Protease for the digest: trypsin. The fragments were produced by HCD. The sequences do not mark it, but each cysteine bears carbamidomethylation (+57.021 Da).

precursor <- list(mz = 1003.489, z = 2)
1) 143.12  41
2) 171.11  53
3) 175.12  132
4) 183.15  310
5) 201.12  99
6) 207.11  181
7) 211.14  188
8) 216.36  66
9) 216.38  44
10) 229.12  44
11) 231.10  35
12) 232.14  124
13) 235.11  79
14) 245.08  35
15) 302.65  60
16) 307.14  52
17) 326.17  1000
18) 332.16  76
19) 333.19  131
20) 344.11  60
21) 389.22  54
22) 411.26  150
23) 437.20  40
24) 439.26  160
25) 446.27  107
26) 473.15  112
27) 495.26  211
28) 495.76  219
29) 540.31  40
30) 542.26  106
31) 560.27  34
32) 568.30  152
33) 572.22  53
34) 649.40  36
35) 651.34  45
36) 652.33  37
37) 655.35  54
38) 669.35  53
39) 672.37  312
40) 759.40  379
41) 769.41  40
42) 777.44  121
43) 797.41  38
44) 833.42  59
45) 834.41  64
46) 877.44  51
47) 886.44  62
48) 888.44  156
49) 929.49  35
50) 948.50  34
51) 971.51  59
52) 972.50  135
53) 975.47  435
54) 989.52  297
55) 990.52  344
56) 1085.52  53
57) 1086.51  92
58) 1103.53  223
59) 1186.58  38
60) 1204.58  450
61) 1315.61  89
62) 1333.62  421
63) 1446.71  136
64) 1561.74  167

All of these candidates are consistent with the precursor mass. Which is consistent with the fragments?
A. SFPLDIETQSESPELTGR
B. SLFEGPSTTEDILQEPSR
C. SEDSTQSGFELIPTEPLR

Option: A; peptide: SFPLDIETQSESPELTGR. Matches among the b and y ions: 17 for A, 2 for B and 1 for C.

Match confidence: high, 99%
Identified fragments: 175.12 y1+, 232.14 y2+, 333.19 y3+, 446.27 y4+, 672.37 y6+, 759.40 y7+, 888.44 y8+, 975.47 y9+, 1103.53 y10+, 1204.58 y11+, 1333.62 y12+, 1446.71 y13+, 1561.74 y14+, 886.44 y16++, 235.11 b2+, 332.16 b3+, 560.27 b5+, 1085.52 y10-H2O+, 1086.51 y10-NH3+, 1186.58 y11-H2O+, 1315.61 y12-H2O+, 877.44 y16-H2O++, 542.26 b5-H2O+, 655.35 b6-H2O+, 207.11 a2+, 183.15 int PL-CO, 201.12 int LD-CO, 211.14 int PL, 229.12 int LD, 231.10 int ET, 326.17 int PLD, 439.26 int PLDI, 568.30 int PLDIE, 669.35 int PLDIET